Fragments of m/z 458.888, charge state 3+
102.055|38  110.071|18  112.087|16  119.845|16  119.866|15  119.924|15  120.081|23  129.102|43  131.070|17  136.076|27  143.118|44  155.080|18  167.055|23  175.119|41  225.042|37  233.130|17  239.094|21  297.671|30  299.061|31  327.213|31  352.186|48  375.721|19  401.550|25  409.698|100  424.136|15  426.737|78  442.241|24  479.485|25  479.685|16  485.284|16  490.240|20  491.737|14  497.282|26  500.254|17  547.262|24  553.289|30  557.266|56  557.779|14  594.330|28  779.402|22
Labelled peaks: 112.087 (imm. R-NH3) | 175.119 (y1) | 327.213 (b3) | 352.186 (y5²⁺) | 409.698 (y6²⁺) | 442.241 (b4) | 490.240 (y3) | 491.737 (b9²⁺) | 547.262 (y4) | 557.266 (b5)
Putative peptide: RGLDDDRGPW(+31.99)R [probable]
Mods: dioxidation on W10
Formula: C56H87N21O20
Monoisotopic mass: 1373.6436 Da
Intensity explained: 33%
Bonds covered: 8 of 10
Species: Homo sapiens
Precursor neutral mass: 1373.642 Da

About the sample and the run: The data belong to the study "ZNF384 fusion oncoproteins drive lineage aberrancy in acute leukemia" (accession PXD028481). This one is from Homo sapiens. Sample details: extract: RIME chromatin immunoprecipitation. Enzymatic digestion was performed using trypsin. MS2 spectra: HCD, acquired on Q Exactive.